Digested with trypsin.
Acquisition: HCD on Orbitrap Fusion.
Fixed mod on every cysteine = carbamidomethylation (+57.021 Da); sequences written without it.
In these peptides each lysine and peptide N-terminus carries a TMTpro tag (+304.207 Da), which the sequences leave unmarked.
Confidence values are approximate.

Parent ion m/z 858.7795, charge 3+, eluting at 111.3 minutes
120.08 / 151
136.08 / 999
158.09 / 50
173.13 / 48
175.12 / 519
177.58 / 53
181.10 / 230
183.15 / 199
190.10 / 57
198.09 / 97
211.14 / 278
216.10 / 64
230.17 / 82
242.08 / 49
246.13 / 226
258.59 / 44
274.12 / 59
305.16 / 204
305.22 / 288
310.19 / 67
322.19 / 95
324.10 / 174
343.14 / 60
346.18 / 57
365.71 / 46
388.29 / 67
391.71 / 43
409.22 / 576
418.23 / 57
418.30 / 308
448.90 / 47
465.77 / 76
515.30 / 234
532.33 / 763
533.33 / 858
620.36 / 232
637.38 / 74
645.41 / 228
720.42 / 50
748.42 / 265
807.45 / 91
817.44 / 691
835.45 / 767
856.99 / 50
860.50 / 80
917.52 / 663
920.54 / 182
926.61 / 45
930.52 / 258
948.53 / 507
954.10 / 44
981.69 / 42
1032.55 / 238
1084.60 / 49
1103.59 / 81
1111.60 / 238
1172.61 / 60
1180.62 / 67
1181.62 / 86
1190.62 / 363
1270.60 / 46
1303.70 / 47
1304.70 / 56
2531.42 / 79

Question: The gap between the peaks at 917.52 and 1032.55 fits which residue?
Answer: Taking the difference yields 115.03, in agreement with aspartate (D), residue mass 115.03.

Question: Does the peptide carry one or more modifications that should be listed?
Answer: None to report.

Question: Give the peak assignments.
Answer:
- imm F, 120.08
- imm Y, 136.08
- y1-NH3, 158.09
- y1, 175.12
- LP-CO internal, 183.15
- SQ-H2O internal, 198.09
- LP internal, 211.14
- SQ internal, 216.10
- CI-CO internal, 246.13
- CI internal, 274.12
- y2-NH3, 305.16
- tag ion, 305.22
- y2, 322.19
- YC internal, 324.10
- b1, 418.30
- y4-NH3, 515.30
- y4, 532.33
- b2, 533.33
- b3, 620.36
- y5, 645.41
- a4, 720.42
- b4, 748.42
- a5, 807.45
- b5-H2O, 817.44
- b5, 835.45
- y7, 860.50
- y8, 917.52
- a6, 920.54
- b6-H2O, 930.52
- b6, 948.53
- y9, 1032.55
- y10, 1103.59
- b7, 1111.60
- y11-H2O, 1172.61
- y11, 1190.62
- y12, 1303.70
- y12 isotope, 1304.70

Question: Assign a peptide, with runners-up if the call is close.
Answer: LDSQSLYCISADGSQLPLFR
Estimated confidence: 0.99